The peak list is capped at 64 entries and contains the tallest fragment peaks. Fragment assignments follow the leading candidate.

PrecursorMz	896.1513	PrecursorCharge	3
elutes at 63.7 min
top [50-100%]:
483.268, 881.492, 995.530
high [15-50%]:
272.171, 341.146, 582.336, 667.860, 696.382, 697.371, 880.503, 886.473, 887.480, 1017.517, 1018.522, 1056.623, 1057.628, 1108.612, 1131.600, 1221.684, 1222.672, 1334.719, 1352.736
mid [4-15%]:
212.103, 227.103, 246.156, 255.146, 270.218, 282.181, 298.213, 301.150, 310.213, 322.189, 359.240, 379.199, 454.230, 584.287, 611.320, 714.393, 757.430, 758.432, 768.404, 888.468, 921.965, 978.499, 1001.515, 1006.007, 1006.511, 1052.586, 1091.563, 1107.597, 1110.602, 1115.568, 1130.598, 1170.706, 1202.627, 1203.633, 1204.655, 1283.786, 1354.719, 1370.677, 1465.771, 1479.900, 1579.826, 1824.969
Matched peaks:
y2+ +PR	272.17
y4+ +PN	483.27
y5+ +V	582.34
y6+ +N	696.38
y7+ +K[+56.0262]	880.50
y8+ +D	995.53
y9+ +L	1108.61
y10+ +L	1221.68
y11+ +M	1352.74
b3+ +IAH	322.19
b5+ +FD	584.29
b6+ +L	697.37
b7+ +K[+56.0262]	881.49
b9+ +PE	1107.60
b10++ +N	611.32
b11+ +I	1334.72
b11++	667.86
b12+ +M	1465.77
y2-NH3+	255.15
y8-NH3+	978.50
y10-NH3+	1204.66
b10-H2O+	1203.63
internal PN	212.10
internal PE	227.10
internal LK[+56.0262]-CO	270.22
internal K[+56.0262]P	282.18
internal LK[+56.0262]	298.21
internal PEN	341.15
internal PENI	454.23
Leading candidate: IAHFDLK[+56.0262]PENIMLLDK[+56.0262]NVPNPR (prob. 0.90)
Chemical formula: C122H196N32O34S; Mass error: +0.3 ppm; Intensity explained: 60%; Species: Homo sapiens; Precursor neutral mass: 2685.432 Da; Stretches of unproven order: I1-H3, F4-D5, P8-E9, P19-N20, P21-R22

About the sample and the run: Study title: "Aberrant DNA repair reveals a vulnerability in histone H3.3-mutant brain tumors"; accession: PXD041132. The material is from Homo sapiens. The sample: strain: U2OS; material: cells (histone gel bands from total extract). The proteins were cleaved with trypsin. Spectra were acquired by HCD fragmentation; the instrument was Q Exactive HF.